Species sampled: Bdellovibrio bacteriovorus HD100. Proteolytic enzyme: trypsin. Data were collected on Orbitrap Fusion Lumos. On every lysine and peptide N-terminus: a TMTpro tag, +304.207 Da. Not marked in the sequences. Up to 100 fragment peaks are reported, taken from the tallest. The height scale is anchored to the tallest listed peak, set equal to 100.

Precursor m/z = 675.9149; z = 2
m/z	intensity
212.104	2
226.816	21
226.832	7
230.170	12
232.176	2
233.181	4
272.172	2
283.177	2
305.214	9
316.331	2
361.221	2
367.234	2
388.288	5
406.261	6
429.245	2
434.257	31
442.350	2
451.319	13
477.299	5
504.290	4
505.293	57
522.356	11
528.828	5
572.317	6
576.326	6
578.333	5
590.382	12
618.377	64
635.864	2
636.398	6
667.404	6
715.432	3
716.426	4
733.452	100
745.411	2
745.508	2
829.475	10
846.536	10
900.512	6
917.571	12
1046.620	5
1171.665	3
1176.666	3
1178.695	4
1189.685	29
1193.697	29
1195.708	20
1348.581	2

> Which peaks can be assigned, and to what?
* 451.32 = y1
* 522.36 = y2
* 636.40 = y3
* 733.45 = y4
* 367.23 = y4(2+)
* 846.54 = y5
* 917.57 = y6
* 434.26 = b1
* 505.29 = b2
* 618.38 = b3
* 715.43 = b4
* 829.48 = b5
* 900.51 = b6
* 716.43 = y4-NH3
* 406.26 = a1
* 477.30 = a2
* 590.38 = a3
* 667.40 = precursor-NH3(2+)
* 212.10 = PN internal
* 305.21 = cleaved tag

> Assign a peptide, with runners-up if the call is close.
EALPNAK (secure)

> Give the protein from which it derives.
Large ribosomal subunit protein uL14 (rplN, Q6MJ24), residues 45 to 51.

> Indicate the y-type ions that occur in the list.
y1, y2, y3, y4, y5 and y6.